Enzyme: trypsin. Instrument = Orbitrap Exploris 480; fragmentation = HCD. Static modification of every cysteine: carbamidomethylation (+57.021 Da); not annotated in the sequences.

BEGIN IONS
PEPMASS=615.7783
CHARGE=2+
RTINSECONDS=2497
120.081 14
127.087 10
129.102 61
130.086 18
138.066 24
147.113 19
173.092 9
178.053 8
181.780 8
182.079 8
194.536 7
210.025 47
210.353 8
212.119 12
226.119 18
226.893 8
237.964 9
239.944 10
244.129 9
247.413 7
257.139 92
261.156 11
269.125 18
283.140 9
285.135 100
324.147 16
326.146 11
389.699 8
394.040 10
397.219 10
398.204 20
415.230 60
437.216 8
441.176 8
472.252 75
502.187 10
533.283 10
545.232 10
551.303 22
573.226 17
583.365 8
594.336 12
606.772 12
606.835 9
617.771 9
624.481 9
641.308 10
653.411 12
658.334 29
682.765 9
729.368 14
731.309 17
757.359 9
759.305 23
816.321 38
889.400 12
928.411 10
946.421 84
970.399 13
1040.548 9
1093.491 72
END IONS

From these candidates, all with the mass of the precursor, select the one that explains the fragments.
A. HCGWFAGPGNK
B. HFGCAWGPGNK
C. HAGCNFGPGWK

Answer B: HFGCAWGPGNK. Totals of matched b and y ions: 8 for A, 15 for B and 2 for C.

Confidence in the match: secure
Annotated peaks: 120.08 is imm F, 129.10 is y1-H2O, 130.09 is y1-NH3, 147.11 is y1, 244.13 is y2-NH3, 257.14 is a2, 261.16 is y2, 269.13 is int(PGN), 285.14 is b2, 324.15 is b3-H2O, 326.15 is int(GPGN), 397.22 is y4-H2O, 398.20 is y4-NH3, 415.23 is y4, 472.25 is y5, 502.19 is b4, 545.23 is a5, 573.23 is b5, 606.77 is parent-H2O(2+), 641.31 is y6-NH3, 658.33 is y6, 729.37 is y7, 731.31 is a6, 759.31 is b6, 816.32 is b7, 889.40 is y8, 946.42 is y9, 970.40 is b9, 1093.49 is y10